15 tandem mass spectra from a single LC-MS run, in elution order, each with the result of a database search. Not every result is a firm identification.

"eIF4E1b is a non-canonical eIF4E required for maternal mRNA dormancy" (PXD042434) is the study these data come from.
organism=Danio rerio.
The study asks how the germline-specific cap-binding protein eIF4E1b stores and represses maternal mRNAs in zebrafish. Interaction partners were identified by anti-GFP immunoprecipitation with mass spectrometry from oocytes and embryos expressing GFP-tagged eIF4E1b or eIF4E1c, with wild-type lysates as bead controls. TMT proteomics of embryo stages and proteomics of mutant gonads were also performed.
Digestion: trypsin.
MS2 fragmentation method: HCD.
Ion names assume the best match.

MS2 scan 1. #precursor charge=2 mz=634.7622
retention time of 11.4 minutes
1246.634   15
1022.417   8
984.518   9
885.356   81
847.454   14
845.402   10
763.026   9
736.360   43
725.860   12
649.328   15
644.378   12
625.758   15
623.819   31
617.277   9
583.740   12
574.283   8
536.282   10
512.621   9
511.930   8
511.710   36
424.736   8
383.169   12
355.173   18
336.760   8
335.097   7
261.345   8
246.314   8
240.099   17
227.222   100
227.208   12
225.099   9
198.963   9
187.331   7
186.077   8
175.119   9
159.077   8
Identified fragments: 175.119: y1, 649.328: y6, 736.360: y7, 885.356: y8, 1022.417: y9, 511.710: y9^2, 583.740: y11^2, 159.077: b2, 383.169: b4, 355.173: a4
Rank 1: TGSHC[+45.9877]SSSNSVR isolated at M+1, 90%
Source protein: E1 ubiquitin-activating enzyme (uba1, A0A8M2B975)
Protein positions: 19-30

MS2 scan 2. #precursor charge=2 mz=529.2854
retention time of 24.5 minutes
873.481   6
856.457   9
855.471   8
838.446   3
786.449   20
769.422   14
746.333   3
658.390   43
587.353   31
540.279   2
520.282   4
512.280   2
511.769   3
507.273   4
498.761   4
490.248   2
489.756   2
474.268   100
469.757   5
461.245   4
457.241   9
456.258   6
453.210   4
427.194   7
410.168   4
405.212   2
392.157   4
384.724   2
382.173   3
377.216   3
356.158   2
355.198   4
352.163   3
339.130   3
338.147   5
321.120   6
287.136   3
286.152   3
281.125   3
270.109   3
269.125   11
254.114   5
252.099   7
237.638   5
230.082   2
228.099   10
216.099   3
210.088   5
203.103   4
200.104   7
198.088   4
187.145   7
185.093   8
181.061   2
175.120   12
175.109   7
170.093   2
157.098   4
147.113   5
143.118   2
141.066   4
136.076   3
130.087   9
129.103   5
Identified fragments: 175.120: y1, 377.216: y3, 474.268: y4, 587.353: y5, 658.390: y6, 786.449: y7, 855.471: y8, 203.103: b2, 456.258: y4-H2O, 457.241: y4-NH3, 769.422: y7-NH3, 384.724: y7-H2O^2, 838.446: y8-NH3, 469.757: y9-H2O^2, 185.093: b2-H2O, 254.114: b3-H2O, 382.173: b4-H2O, 453.210: b5-H2O, 175.109: a2, 520.282: precursor-H2O^2, 170.093: int. S[Dehydrated]Q-CO, 198.088: int. S[Dehydrated]Q, 200.104: int. QA, 269.125: int. S[Dehydrated]QA
Rank 1: TTS[Dehydrated]QAIPTTR, 40%; or TT[Dehydrated]SQAIPTTR, 25%; or T[Dehydrated]TSQAIPTTR, 25%
The peaks do not settle the modification site.
Source protein: Eukaryotic translation initiation factor 4E-binding protein 1 (eif4ebp1, Q6PFS8)
Protein positions: 8-17

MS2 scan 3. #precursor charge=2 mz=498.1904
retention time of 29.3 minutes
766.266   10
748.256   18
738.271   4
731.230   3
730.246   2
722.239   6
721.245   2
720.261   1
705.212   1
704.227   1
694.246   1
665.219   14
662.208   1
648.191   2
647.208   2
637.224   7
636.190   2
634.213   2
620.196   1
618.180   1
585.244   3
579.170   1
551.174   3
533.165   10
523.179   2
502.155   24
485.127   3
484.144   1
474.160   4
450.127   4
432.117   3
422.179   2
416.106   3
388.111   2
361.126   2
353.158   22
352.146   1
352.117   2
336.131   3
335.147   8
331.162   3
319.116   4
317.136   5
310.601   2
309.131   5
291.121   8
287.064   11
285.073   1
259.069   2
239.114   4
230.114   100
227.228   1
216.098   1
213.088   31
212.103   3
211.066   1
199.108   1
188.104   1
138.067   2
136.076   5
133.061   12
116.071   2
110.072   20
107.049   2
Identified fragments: 133.061: y1, 230.114: y2, 331.162: y3, 216.098: b2, 353.158: b3, 502.155: b4, 665.219: b5, 766.266: b6, 212.103: y2-H2O, 213.088: y2-NH3, 335.147: b3-H2O, 336.131: b3-NH3, 484.144: b4-H2O, 485.127: b4-NH3, 647.208: b5-H2O, 648.191: b5-NH3, 748.256: b6-H2O, 188.104: a2, 474.160: a4, 637.224: a5, 738.271: a6, 199.108: int. TP, 239.114: int. TH, 259.069: int. HC[+45.9877]-CO, 287.064: int. HC[+45.9877], 388.111: int. THC[+45.9877], 450.127: int. HC[+45.9877]Y, 551.174: int. THC[+45.9877]Y, 110.072: imm H, 136.076: imm Y
Rank 1: NTHC[+45.9877]YTPN, 90%

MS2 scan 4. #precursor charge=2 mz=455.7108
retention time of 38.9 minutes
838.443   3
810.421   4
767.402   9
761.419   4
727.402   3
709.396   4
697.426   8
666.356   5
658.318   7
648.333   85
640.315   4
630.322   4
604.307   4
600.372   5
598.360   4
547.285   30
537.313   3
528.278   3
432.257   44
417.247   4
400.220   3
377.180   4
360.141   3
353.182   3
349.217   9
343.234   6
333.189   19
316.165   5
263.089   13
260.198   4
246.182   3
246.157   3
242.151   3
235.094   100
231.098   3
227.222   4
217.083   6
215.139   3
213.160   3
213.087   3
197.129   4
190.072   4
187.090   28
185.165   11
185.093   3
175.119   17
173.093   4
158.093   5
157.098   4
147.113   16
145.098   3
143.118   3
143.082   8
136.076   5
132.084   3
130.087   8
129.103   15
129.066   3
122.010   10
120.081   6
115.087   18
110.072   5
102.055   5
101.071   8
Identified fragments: 175.119: y1, 246.157: y2, 333.189: y3, 432.257: y4, 547.285: y5, 648.333: y6, 761.419: y7, 263.089: b2, 158.093: y1-NH3, 316.165: y3-NH3, 630.322: y6-H2O, 122.010: a1, 235.094: a2, 197.129: int. LT-H2O, 215.139: int. LT, 217.083: int. TD
Rank 1: C[+45.9877]LTDVSAR, 90%
Source protein: Uncharacterized protein LOC100126138 precursor (si:ch211-12h2.8, A0A8N7UZ82)
Protein positions: 134-141

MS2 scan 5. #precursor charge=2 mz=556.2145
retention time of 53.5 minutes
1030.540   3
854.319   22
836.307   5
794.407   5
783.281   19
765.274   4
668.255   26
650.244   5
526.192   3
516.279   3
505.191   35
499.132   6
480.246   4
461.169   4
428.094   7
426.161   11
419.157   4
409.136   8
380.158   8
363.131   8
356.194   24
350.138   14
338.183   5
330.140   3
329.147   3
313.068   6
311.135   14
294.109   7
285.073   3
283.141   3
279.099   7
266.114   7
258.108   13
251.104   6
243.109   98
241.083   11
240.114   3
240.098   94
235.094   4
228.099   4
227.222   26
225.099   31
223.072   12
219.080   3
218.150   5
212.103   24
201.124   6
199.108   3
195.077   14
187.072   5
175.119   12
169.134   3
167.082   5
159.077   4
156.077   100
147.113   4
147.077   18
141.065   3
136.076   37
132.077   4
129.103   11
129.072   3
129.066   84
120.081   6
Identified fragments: 156.077: y1, 243.109: y2, 356.194: y3, 505.191: y4, 668.255: y5, 783.281: y6, 854.319: y7, 258.108: b2, 329.147: b3, 225.099: y2-H2O, 338.183: y3-H2O, 650.244: y5-H2O, 765.274: y6-H2O, 836.307: y7-H2O, 240.098: b2-H2O, 241.083: b2-NH3, 311.135: b3-H2O, 426.161: b4-H2O, 159.077: int. AD-CO, 187.072: int. AD, 201.124: int. IS, 251.104: int. DY-CO, 279.099: int. DY, 285.073: int. YC[+45.9877]-CO, 313.068: int. YC[+45.9877], 350.138: int. ADY, 428.094: int. DYC[+45.9877], 499.132: int. ADYC[+45.9877], 136.076: imm Y
Rank 1: EQADYC[+45.9877]ISH, 90%
Source protein: Spectrin alpha chain, non-erythrocytic 1 (sptan1, A0A8M9PQF2)
Protein positions: 2465-2473

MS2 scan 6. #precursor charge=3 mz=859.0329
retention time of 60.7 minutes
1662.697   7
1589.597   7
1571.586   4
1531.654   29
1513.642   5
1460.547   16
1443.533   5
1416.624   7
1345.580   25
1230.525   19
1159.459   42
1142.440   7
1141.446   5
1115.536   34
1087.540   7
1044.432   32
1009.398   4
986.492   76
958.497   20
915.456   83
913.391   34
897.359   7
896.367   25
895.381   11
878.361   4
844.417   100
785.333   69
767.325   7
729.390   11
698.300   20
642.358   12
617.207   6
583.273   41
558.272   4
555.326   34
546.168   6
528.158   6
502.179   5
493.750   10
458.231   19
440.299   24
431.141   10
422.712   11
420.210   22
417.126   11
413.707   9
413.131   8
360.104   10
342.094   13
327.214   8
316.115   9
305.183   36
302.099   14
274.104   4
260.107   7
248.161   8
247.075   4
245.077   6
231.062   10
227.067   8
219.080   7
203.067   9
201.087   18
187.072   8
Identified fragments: 248.161: y2, 305.183: y3, 420.210: y4, 583.273: y5, 698.300: y6, 785.333: y7, 913.391: y8, 1044.432: y9, 1159.459: y10, 1460.547: y13, 1589.597: y14, 327.214: b3, 440.299: b4, 555.326: b5, 642.358: b6, 729.390: b7, 844.417: b8, 422.712: b8^2, 915.456: b9, 458.231: b9^2, 986.492: b10, 493.750: b10^2, 1115.536: b11, 558.272: b11^2, 1345.580: b13, 1416.624: b14, 1531.654: b15, 1662.697: b16, 767.325: y7-H2O, 895.381: y8-H2O, 896.367: y8-NH3, 1141.446: y10-H2O, 1142.440: y10-NH3, 1443.533: y13-NH3, 1571.586: y14-H2O, 413.707: b8-H2O^2, 1513.642: b15-H2O, 958.497: a10, 1087.540: a11, 187.072: int. DA, 201.087: int. AE, 203.067: int. DS, 219.080: int. DM-CO, 227.067: int. ED-H2O, 231.062: int. DD, 245.077: int. ED, 247.075: int. DM, 260.107: int. MQ, 274.104: int. SDA, 302.099: int. DDA, 316.115: int. AED, 342.094: int. EDD-H2O, 360.104: int. EDD, 417.126: int. DDAD, 431.141: int. AEDD
Rank 1: RGIIDSSDAAEDDADMQSDYN[Deamidated]GTK, 99%
Precursor mass error: +4.1 ppm
Bonds covered: 19 of 23
Source protein: Myosin-11a isoform X1 (myh11a, A0A8M9QFE6)
Protein positions: 1957-1980
Order not shown by the fragments: R1-I3, T23-K24

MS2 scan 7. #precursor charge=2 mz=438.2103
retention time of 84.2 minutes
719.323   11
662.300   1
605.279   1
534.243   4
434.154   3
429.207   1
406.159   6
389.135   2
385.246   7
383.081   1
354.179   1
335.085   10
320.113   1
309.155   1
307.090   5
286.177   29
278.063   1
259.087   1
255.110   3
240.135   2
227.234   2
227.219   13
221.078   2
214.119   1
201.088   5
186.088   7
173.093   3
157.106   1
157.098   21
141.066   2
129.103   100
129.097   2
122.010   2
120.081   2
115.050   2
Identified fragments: 173.093: y2, 286.177: y3, 385.246: y4, 534.243: y5, 605.279: y6, 662.300: y7, 719.323: y8, 157.098: b2, 214.119: b3, 129.103: a2, 429.207: precursor-H2O^2, 115.050: int. GG, 186.088: int. GGA, 278.063: int. GAC[+45.9877], 320.113: int. AC[+45.9877]V, 335.085: int. GGAC[+45.9877]
Rank 1: GVGGAC[+45.9877]VLT[-18.0106]A, 40%

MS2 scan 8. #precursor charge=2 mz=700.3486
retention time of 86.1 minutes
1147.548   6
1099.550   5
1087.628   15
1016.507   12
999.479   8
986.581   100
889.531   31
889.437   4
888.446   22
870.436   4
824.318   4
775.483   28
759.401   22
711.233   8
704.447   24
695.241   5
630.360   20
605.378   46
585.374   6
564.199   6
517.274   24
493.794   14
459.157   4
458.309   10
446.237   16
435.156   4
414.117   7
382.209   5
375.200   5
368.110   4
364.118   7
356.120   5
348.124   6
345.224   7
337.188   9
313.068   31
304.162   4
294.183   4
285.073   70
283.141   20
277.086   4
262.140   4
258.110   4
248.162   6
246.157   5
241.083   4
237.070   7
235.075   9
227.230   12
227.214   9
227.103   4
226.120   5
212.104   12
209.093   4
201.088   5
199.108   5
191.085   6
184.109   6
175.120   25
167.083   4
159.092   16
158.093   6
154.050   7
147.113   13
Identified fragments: 175.120: y1, 246.157: y2, 345.224: y3, 458.309: y4, 605.378: y5, 704.447: y6, 775.483: y7, 889.531: y8, 986.581: y9, 493.794: y9^2, 1087.628: y10, 313.068: b2, 414.117: b3, 158.093: y1-NH3, 285.073: a2, 184.109: int. PN-CO, 199.108: int. TP, 212.104: int. PN, 283.141: int. PNA, 382.209: int. PNAV
Rank 1: C[+45.9877]YTPNAVFIVAR, 90%

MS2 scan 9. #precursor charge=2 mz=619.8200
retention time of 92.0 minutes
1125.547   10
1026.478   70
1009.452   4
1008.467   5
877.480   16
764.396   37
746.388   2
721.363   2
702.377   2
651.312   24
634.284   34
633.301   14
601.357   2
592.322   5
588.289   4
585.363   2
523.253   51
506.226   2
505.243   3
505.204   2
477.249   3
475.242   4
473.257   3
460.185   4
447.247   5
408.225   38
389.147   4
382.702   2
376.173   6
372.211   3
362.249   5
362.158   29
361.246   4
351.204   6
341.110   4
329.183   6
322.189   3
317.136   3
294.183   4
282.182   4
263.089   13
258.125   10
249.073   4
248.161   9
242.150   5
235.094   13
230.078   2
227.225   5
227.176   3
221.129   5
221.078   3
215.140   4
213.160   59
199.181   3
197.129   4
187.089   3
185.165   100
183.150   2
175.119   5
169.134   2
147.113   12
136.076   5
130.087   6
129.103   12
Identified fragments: 147.113: y1, 294.183: y2, 351.204: y3, 408.225: y4, 523.253: y5, 651.312: y6, 764.396: y7, 382.702: y7^2, 877.480: y8, 1026.478: y9, 1125.547: y10, 213.160: b2, 362.158: b3, 475.242: b4, 129.103: y1-H2O, 130.087: y1-NH3, 506.226: y5-NH3, 634.284: y6-NH3, 1009.452: y9-NH3, 185.165: a2, 447.247: a4, 199.181: int. LI-CO, 221.078: int. VC[+45.9877]-CO, 227.176: int. LI, 230.078: int. N[+0.9840]GG, 235.094: int. C[+45.9877]L-CO, 242.150: int. IQ, 249.073: int. VC[+45.9877], 263.089: int. C[+45.9877]L, 376.173: int. C[+45.9877]LI
Rank 1: IVC[+45.9877]LIQN[+0.9840]GGFK, 90%
Source protein: Signal recognition particle subunit SRP72 (srp72, A0AC58H971)
Protein positions: 49-59

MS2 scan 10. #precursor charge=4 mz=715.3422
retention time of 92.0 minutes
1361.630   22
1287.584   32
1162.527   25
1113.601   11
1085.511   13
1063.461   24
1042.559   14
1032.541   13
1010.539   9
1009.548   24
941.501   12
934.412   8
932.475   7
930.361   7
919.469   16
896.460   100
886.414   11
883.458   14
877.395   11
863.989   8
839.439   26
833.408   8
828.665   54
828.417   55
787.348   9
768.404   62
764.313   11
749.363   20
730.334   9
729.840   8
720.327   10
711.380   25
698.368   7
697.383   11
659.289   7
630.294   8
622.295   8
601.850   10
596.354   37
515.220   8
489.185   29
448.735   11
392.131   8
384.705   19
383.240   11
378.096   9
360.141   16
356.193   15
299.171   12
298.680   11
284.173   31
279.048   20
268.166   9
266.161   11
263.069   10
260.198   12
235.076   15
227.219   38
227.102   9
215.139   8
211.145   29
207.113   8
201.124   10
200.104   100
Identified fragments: 284.173: y2, 383.240: y3, 596.354: y6, 298.680: y6^2, 711.380: y7, 768.404: y8, 384.705: y8^2, 839.439: y9, 896.460: y10, 448.735: y10^2, 1009.548: y11, 1287.584: y13, 749.363: y15^2, 630.294: y18^3, 200.104: b2, 299.171: b3, 356.193: b4, 1085.511: b10, 1361.630: b12, 729.840: b13^2, 266.161: y2-H2O, 211.145: int. PI, 227.102: int. EP, 279.048: int. C[+45.9877]E, 360.141: int. PIC[+45.9877], 392.131: int. IC[+45.9877]E, 489.185: int. EPIC[+45.9877], 659.289: int. PIC[+45.9877]ELG
Rank 1: AQVGELKDEDFEPIC[+45.9877]ELGAGN[+0.9840]GGVVHK, 90%
Source protein: Dual specificity mitogen-activated protein kinase kinase 2 (map2k2a, Q1LY62)
Protein positions: 59-85

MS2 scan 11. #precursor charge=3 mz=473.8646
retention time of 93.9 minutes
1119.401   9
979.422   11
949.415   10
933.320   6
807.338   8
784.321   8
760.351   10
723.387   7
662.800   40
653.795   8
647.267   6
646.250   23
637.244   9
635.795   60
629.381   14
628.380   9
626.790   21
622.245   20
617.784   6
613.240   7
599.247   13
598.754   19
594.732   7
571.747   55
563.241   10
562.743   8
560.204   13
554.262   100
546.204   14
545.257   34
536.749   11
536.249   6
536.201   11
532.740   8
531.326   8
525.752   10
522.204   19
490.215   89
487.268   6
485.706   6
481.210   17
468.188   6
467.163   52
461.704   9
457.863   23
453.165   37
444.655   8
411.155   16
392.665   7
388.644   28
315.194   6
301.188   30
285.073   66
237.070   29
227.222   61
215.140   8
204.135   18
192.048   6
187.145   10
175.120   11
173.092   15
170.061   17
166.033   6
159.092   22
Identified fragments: 204.135: y2, 301.188: y3, 487.268: y4, 525.752: y9^2, 554.262: y10^2, 635.795: y11^2, 933.320: b8, 1119.401: b9, 545.257: y10-H2O^2, 626.790: y11-H2O^2, 285.073: a2, 468.188: precursor-NH3^3, 159.092: imm W
Rank 1: C[Methylthio]YGPLSVEWPGK with a calcium ion in place of two protons (+37.947 Da) (unlocalised), 35%

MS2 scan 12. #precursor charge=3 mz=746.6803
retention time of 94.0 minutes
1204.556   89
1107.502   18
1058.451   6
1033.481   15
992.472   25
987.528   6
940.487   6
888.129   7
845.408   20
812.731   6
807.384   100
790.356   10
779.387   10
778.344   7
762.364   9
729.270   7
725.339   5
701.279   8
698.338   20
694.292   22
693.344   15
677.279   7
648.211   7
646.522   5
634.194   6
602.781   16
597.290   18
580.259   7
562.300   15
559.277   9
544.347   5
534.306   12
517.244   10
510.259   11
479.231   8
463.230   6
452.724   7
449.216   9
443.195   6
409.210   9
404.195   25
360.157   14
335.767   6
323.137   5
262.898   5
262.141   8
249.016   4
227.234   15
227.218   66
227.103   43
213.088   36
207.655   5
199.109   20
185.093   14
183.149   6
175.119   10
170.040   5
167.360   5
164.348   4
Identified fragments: 262.141: y2, 409.210: y3, 510.259: y4, 597.290: y5, 698.338: y6, 845.408: y7, 992.472: y8, 1107.502: y9, 1204.556: y10, 602.781: y10^2, 463.230: b4, 562.300: b5, 693.344: b6, 807.384: b7, 404.195: b7^2, 452.724: b8^2, 1033.481: b9, 517.244: b9^2, 580.259: y5-NH3, 790.356: b7-NH3, 183.149: a2, 534.306: a5, 779.387: a7, 185.093: int. PD-CO, 199.109: int. PE-CO, 213.088: int. PD, 227.103: int. PE, 360.157: int. PDF, 449.216: int. PDHV
Rank 1: LPDHVMNPEPDFFTSTFDK isolated at M+1, 90%
Bonds covered: 14 of 18
Order not shown by the fragments: L1-H4, D18-K19

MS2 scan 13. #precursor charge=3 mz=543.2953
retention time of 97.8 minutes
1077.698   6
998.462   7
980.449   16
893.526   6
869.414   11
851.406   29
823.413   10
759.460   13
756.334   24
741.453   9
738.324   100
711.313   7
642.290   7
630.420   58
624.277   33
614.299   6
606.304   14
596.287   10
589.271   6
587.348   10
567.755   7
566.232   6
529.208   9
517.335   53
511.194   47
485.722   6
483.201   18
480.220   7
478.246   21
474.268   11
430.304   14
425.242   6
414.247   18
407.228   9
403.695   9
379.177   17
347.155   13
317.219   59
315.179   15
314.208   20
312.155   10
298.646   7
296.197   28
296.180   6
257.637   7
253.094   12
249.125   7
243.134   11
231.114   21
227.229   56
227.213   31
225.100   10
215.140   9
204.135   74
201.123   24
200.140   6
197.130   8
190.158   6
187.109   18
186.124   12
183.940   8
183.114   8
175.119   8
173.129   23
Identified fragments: 204.135: y2, 317.219: y3, 430.304: y4, 517.335: y5, 630.420: y6, 759.460: y7, 529.208: b4, 642.290: b5, 756.334: b6, 869.414: b7, 998.462: b8, 186.124: y2-H2O, 187.109: y2-NH3, 741.453: y7-H2O, 511.194: b4-H2O, 624.277: b5-H2O, 738.324: b6-H2O, 851.406: b7-H2O, 980.449: b8-H2O, 249.125: a2, 614.299: a5, 173.129: int. LS-CO, 183.114: int. LS-H2O, 201.123: int. LS, 215.140: int. LE-CO, 225.100: int. N[Deamidated]H-CO, 243.134: int. LE, 253.094: int. N[Deamidated]H, 296.197: int. LSL-H2O, 314.208: int. LSL, 480.220: int. N[Deamidated]HIN
Rank 1: EFN[Deamidated]HINLELSLLGK, 95%
Precursor mass error: +1.4 ppm
Bonds covered: 9 of 13
Source protein: Large ribosomal subunit protein uL6 (rpl9, Q6DRM3)
Protein positions: 37-50
Order not shown by the fragments: E1-H4, G13-K14

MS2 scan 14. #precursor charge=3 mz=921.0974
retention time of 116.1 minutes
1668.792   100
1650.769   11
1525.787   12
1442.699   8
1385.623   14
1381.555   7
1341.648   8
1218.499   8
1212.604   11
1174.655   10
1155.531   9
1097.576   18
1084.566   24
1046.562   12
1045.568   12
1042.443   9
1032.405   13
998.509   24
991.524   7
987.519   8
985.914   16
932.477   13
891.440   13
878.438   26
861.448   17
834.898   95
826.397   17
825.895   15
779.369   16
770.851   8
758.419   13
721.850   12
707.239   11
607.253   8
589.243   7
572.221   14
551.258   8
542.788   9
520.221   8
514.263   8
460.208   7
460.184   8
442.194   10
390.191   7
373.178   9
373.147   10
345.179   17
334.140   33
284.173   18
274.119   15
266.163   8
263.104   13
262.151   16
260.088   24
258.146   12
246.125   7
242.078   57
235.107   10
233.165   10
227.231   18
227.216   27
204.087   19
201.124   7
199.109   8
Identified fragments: 284.173: y2, 514.263: y4, 861.448: y7, 998.509: y8, 1097.576: y9, 1212.604: y10, 1341.648: y11, 1442.699: y12, 721.850: y12^2, 1668.792: y14, 834.898: y14^2, 891.440: y15^2, 260.088: b3, 460.208: b5, 266.163: y2-H2O, 1650.769: y14-H2O, 825.895: y14-H2O^2, 242.078: b3-H2O, 442.194: b5-H2O, 201.124: int. LS, 235.107: int. SF, 246.125: int. SW-CO, 258.146: int. SGL, 263.104: int. DF, 274.119: int. SW, 334.140: int. ADF, 345.179: int. SGLS, 460.184: int. SWAD, 520.221: int. WADF, 572.221: int. PETED, 826.397: y14-H2O^2 isotope
Rank 1: DSGLSWADFIPETEDVHSFITEHK isolated at M+1, 99%
Bonds covered: 12 of 23
Source protein: Eukaryotic translation initiation factor 4 gamma 3 isoform X1 (eif4g3b, A0AC58IL91)
Protein positions: 1526-1549
Order not shown by the fragments: D1-G3, L4-S5, W6-F9, P11-E12, S18-I20, T21-E22, H23-K24

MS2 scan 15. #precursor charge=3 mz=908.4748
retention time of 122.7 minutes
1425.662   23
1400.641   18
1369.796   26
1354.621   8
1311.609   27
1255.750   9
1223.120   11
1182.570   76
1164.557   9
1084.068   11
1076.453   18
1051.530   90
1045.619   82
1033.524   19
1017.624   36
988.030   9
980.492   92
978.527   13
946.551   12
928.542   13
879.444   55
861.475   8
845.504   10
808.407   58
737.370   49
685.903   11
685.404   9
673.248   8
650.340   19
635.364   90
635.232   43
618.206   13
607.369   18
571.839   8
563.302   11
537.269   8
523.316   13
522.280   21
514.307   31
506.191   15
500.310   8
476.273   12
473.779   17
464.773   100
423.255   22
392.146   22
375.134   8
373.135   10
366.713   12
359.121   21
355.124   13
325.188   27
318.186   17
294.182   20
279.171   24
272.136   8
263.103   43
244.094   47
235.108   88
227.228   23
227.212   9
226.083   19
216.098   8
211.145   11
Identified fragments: 279.171: y2, 1354.621: y12, 272.136: b2, 522.280: b4, 635.364: b5, 318.186: b5^2, 366.713: b6^2, 845.504: b7, 423.255: b7^2, 946.551: b8, 473.779: b8^2, 1045.619: b9, 523.316: b9^2, 571.839: b10^2, 1255.750: b11, 1369.796: b12, 685.404: b12^2, 1223.120: b22^2, 928.542: b8-H2O, 464.773: b8-H2O^2, 514.307: b9-H2O^2, 861.475: b16-H2O^2, 978.527: b18-H2O^2, 607.369: a5, 1017.624: a9, 325.188: int. PIN, 359.121: int. NED, 392.146: int. EDF, 506.191: int. NEDF, 537.269: int. PINPD, 685.903: b12^2 isotope
Rank 1: RDIHLPITVPINPDGTFSINEDFL, 90%
Precursor mass error: +2.2 ppm
Bonds covered: 11 of 23
Source protein: Vitellogenin 5 precursor (vtg5, A0A8M1N6R0)
Protein positions: 1325-1348
Order not shown by the fragments: R1-D2, I3-H4, P13-D22, F23-L24